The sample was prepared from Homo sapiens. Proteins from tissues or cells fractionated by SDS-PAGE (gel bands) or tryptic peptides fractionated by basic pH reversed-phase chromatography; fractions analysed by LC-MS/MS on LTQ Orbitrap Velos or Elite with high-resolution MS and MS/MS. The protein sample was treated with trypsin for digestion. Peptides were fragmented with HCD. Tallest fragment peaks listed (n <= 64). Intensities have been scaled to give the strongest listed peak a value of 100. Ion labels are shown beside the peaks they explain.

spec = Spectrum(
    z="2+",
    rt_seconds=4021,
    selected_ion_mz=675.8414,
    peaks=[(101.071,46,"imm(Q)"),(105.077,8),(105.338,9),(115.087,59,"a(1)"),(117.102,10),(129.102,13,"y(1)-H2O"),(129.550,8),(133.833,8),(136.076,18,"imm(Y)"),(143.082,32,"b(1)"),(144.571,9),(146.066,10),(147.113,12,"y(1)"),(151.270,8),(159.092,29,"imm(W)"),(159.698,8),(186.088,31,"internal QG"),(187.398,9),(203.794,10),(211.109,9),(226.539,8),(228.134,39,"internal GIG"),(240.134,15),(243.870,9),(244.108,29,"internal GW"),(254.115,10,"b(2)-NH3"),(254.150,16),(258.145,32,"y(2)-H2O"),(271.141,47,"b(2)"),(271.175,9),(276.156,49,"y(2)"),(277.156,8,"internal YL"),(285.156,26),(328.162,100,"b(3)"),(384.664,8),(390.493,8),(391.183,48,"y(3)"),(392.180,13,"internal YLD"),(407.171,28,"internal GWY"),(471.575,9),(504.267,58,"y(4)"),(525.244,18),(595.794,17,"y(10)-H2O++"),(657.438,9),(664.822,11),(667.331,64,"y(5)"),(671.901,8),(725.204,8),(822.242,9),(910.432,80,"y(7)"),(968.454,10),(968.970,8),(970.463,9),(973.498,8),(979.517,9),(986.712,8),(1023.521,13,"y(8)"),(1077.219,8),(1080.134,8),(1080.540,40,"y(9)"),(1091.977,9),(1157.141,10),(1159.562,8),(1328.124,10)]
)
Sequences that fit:
* [Carbamyl]-VQGIGWYLDEK	confident, 99%
PTMs: carbamylation on the N-terminus; Calculated monoisotopic mass: 1349.6616 Da; Bond coverage: 9 of 10; Source protein: Formimidoyltransferase-cyclodeaminase (FTCD, O95954); Taxon: Homo sapiens; Measured neutral mass: 1349.668 Da; Order not shown by the fragments: G5-W6